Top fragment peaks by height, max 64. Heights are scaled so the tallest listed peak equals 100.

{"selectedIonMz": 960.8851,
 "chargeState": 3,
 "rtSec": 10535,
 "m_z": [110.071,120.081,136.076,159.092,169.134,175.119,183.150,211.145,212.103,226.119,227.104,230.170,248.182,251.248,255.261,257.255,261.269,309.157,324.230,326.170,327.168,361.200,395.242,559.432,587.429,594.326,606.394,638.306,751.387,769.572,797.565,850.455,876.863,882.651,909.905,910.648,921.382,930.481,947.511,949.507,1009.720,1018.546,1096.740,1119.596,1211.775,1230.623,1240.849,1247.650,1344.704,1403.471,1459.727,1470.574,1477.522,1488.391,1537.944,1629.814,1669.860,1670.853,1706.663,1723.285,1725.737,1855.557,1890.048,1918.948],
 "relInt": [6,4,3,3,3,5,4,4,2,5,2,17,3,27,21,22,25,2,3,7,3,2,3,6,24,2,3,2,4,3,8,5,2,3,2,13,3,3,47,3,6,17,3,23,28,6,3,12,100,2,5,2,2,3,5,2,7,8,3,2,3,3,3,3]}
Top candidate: (tmt)-K(tmt)PIIVSDPLDPQTAPVIYNWR [near certain]
PTMs: a TMT 6/10/11-plex tag on the N-terminus and a TMT 6/10/11-plex tag on K1
Calculated monoisotopic mass: 2879.6315 Da
Precursor mass error: +0.7 ppm
Intensity explained: 71%
Bonds covered: 17 of 20
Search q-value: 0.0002
Source protein: PLAC domain-containing protein (MGAL_10B015494, A0A8B6BF67)
Location: 236-256
Precursor neutral mass: 2879.633 Da
Residues the ladder does not order: P2-I3, P8-L9, Y18-N19
Annotated peaks: 175.119 -> y1; 361.200 -> y2; 638.306 -> y4; 751.387 -> y5; 850.455 -> y6; 947.511 -> y7; 1018.546 -> y8; 1119.596 -> y9; 1247.650 -> y10; 1344.704 -> y11; 1459.727 -> y12; 1669.860 -> y14; 587.429 -> b1; 797.565 -> b3; 910.648 -> b4; 1009.720 -> b5; 1096.740 -> b6; 1211.775 -> b7; 606.394 -> b7++; 930.481 -> y7-NH3; 1230.623 -> y10-NH3; 559.432 -> a1; 769.572 -> a3; 882.651 -> a4; 183.150 -> internal-PI-CO; 211.145 -> internal-PI; 226.119 -> internal-PQ; 309.157 -> internal-PQT-H2O; 324.230 -> internal-PII; 326.170 -> internal-DPL; 327.168 -> internal-PQT; 594.326 -> internal-PQTAPV; 136.076 -> Y immonium; 159.092 -> W immonium; 230.170 -> whole tag; 1670.853 -> y14 M+1

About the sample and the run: Taxon: Mytilus galloprovincialis. Conditions of this sample: run type: fraction series; material: gills; mixed conditions: control, solvent control (acetone) and TDCPP 10 µg/L at 7 and 28 days; extract: high pH reversed-phase peptide fraction; fraction: fraction 7. Digestion enzyme: trypsin. The peptides were measured on LTQ Orbitrap Elite.